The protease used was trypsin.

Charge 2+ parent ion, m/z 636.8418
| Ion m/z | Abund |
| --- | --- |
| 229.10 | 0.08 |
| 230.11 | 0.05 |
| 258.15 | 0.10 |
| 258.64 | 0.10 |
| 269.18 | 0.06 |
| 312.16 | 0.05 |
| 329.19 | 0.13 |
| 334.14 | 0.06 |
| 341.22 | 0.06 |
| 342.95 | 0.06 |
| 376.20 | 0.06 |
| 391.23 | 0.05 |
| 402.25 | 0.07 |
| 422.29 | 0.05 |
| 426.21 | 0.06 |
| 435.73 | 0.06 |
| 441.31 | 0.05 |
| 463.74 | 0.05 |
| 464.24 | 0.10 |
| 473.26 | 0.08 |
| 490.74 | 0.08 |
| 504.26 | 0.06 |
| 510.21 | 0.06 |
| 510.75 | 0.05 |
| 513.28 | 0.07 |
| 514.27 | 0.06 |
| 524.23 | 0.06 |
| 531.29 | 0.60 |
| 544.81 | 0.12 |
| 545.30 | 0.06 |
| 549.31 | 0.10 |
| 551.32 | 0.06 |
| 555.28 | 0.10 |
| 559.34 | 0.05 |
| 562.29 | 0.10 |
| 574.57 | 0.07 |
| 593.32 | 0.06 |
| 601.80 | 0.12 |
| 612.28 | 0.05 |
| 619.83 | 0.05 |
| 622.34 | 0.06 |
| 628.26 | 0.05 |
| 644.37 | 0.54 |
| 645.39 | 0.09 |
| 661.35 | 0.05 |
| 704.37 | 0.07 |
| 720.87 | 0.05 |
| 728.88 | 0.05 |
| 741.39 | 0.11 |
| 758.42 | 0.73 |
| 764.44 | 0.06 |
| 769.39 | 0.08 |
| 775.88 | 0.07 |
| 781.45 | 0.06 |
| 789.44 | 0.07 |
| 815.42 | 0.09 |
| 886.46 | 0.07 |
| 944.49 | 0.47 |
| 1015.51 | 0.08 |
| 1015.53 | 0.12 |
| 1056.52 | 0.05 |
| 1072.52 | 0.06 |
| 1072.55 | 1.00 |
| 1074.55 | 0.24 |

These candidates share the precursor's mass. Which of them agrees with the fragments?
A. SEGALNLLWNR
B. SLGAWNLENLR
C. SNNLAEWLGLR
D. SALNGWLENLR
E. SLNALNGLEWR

SLGAWNLENLR (B). How many b and y ions does each candidate match? 1 for A, 9 for B, 1 for C, 4 for D and 2 for E.

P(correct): 0.99
Fragment ions: 1072.55 y9, 758.42 y6, 531.29 y4, 644.37 y5, 944.49 y7, 1015.53 y8, 741.39 y6-NH3, 258.15 b3, 464.24 y7-NH3++, 513.28 y4-H2O, 402.25 y3, 514.27 y4-NH3, 593.32 y10++, 612.28 b6-NH3, 463.74 y7-H2O++